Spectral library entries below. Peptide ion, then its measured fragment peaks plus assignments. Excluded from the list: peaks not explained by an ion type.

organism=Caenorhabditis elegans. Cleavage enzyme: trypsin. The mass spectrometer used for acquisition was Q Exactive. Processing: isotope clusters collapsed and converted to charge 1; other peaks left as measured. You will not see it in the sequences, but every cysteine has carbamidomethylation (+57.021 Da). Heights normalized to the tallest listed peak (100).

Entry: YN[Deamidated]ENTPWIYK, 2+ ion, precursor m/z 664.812
147.11 = 61% "y1"
159.09 = 32% "immonium W"
217.08 = 10% "N[Deamidated]E-CO internal"
245.08 = 16% "N[Deamidated]E internal"
279.10 = 39% "b2"
284.14 = 27% "PW internal"
310.18 = 66% "y2"
359.12 = 5% "N[Deamidated]EN internal"
380.14 = 5% "a3"
397.22 = 14% "PWI internal"
408.14 = 5% "b3"
423.26 = 10% "y3"
605.22 = 6% "b5-H2O"
609.34 = 6% "y4"
706.39 = 100% "y5"
807.44 = 8% "y6"
921.48 = 33% "y7"
1050.53 = 7% "y8"
1165.54 = 43% "y9"
Probability correct: 99%

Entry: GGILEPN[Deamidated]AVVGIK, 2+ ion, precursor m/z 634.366
147.11 = 13% "y1"
200.14 = 14% "a3"
215.14 = 12% "LE-CO internal"
228.13 = 40% "b3"
243.13 = 12% "LE internal"
284.12 = 2% "PN[Deamidated]A internal"
317.22 = 4% "y3"
341.22 = 4% "b4"
399.74 = 20% "y8++"
416.28 = 6% "y4"
586.39 = 13% "y6"
701.41 = 7% "y7"
798.47 = 100% "y8"
909.50 = 3% "y9-H2O"
927.51 = 4% "y9"
Probability correct: 99%